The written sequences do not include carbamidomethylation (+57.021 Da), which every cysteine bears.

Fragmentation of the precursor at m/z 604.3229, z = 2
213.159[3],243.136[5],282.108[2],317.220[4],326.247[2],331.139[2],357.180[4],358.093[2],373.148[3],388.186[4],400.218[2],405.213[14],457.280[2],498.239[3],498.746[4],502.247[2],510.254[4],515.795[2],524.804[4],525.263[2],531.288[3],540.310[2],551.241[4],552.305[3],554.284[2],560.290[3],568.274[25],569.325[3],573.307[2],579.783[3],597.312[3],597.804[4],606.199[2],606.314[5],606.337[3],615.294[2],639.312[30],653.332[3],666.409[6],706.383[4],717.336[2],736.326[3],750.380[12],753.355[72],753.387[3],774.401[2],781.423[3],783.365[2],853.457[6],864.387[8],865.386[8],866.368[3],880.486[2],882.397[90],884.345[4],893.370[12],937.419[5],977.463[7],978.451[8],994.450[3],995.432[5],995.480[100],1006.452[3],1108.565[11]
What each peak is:
y3 +TER: 405.213
y4 +Y: 568.274
y5 +A: 639.312
y6 +N: 753.355
y7 +E: 882.397
y8 +L: 995.480
y8^2+: 498.239
y9 +I: 1108.565
b2 +VI: 213.159
b3 +L: 326.247
b5 +EN: 569.325
y3-NH3: 388.186
y4-NH3: 551.241
y6-NH3: 736.326
y7-H2O: 864.387
y8-H2O: 977.463
y8-NH3: 978.451
b5-NH3: 552.305
internal LE: 243.136
internal LEN: 357.180
y7-H2O isotope: 865.386
Putative IDs:
* VILENAYTER (0.99)
PTMs: none | Molecular formula: C53H86N14O18 | Error: +5.6 ppm | Explained intensity: 73% | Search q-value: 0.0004 | Measured neutral mass: 1206.631 Da | Stretches of unproven order: T8-R10

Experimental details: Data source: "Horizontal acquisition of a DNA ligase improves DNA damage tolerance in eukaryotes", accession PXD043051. Material from Adineta vaga was analysed. Experimental condition: material: whole animal soluble protein extract. Peptides were generated by digestion with trypsin. Spectra from timsTOF Pro.